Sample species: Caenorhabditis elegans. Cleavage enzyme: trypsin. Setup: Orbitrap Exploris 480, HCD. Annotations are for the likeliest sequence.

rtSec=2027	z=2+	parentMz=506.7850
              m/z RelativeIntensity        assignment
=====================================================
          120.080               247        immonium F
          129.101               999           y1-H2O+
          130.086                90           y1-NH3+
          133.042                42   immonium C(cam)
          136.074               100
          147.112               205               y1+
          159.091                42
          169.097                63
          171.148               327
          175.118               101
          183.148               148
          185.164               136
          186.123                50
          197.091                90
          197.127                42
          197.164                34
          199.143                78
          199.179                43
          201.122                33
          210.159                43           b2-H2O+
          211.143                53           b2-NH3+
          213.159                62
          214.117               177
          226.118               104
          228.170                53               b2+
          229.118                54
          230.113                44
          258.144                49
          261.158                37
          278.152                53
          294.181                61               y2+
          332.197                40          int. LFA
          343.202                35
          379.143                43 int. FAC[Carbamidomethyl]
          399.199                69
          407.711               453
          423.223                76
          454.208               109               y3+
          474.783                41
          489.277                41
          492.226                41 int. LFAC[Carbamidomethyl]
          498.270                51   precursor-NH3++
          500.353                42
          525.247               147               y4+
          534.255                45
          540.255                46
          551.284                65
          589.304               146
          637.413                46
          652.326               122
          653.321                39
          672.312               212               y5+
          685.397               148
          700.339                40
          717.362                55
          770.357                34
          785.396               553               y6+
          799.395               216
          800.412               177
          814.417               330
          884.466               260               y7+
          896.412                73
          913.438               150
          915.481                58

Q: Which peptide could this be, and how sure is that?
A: KVLFAC[Carbamidomethyl]FK (0.99)